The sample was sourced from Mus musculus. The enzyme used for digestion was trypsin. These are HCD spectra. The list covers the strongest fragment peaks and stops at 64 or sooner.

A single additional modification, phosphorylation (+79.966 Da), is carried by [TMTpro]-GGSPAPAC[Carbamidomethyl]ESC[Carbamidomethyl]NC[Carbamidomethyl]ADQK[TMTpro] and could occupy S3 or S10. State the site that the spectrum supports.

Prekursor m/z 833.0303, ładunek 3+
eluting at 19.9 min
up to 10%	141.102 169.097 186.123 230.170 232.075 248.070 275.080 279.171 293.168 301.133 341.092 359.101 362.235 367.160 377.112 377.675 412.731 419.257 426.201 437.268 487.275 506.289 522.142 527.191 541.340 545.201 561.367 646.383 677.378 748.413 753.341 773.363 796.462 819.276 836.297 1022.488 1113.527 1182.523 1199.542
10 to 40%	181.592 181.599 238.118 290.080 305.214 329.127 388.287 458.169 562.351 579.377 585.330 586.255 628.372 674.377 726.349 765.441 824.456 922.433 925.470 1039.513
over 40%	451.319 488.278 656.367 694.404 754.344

A modification at S3 accounts for b3 at 586.255, b5 at 754.344 and b7 at 922.433, whereas one at S10 does not. The position is S3, as in [TMTpro]-GGS[Phospho]PAPAC[Carbamidomethyl]ESC[Carbamidomethyl]NC[Carbamidomethyl]ADQK[TMTpro].

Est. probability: 99%
Fragment matches:
141.102: int PA-CO
169.097: int PA
232.075: int AC[Carbamidomethyl]
248.070: int SC[Carbamidomethyl]
275.080: int C[Carbamidomethyl]N
290.080: int C[Carbamidomethyl]E
305.214: tag ion
329.127: int PAC[Carbamidomethyl]
359.101: int C[Carbamidomethyl]ES-H2O
362.235: b1
377.112: int C[Carbamidomethyl]ES
419.257: b2
451.319: y1
458.169: int PAC[Carbamidomethyl]E
488.278: b3-H3PO4
522.142: int SC[Carbamidomethyl]NC[Carbamidomethyl]
545.201: int PAC[Carbamidomethyl]ES
561.367: y2-H2O
562.351: y2-NH3
579.377: y2
585.330: b4-H3PO4
586.255: b3
656.367: b5-H3PO4
677.378: y3-NH3
694.404: y3
726.349: a5
748.413: y4-NH3
754.344: b5
765.441: y4
824.456: b7-H3PO4
922.433: b7
925.470: y5
1022.488: y6-NH3
1039.513: y6
1113.527: b9-H3PO4
1182.523: y7-NH3
1199.542: y7